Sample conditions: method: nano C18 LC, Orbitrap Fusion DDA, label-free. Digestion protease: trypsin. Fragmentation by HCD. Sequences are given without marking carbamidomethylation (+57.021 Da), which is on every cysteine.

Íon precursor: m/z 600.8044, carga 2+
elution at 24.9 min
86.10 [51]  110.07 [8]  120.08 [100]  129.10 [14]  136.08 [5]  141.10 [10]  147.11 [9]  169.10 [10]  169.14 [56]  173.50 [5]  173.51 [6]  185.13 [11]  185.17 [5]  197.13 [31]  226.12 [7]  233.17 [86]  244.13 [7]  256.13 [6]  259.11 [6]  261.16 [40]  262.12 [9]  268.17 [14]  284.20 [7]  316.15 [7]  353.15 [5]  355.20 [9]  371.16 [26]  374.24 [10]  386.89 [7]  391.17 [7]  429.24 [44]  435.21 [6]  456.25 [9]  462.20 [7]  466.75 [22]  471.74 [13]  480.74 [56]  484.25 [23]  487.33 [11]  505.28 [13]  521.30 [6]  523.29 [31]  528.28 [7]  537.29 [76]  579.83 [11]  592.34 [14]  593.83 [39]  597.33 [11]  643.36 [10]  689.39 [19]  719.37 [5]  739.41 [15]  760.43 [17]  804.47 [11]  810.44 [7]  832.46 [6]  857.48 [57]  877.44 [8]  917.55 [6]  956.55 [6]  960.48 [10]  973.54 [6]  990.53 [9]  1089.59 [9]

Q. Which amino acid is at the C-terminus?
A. K = lysine.

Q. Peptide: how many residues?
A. The peptide has 11 residues.

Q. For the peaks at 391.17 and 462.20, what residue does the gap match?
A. A gap of 71.03 fits alanine (A), residue mass 71.04.

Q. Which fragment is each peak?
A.
* 147.11 = y1 +K
* 521.30 = y5
* 592.34 = y6 +A
* 739.41 = y7 +F
* 810.44 = y8 +A
* 391.17 = b3 +[+42.0106]-SFN
* 462.20 = b4 +A
* 129.10 = y1-H2O
* 259.11 = b2-H2O
* 86.10 = imm L/I
* 120.08 = imm F

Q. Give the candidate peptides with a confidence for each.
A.
#1 [+42.0106]-SFNAFASSLSK 99%

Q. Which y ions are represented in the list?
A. y1, y5, y6, y7 and y8.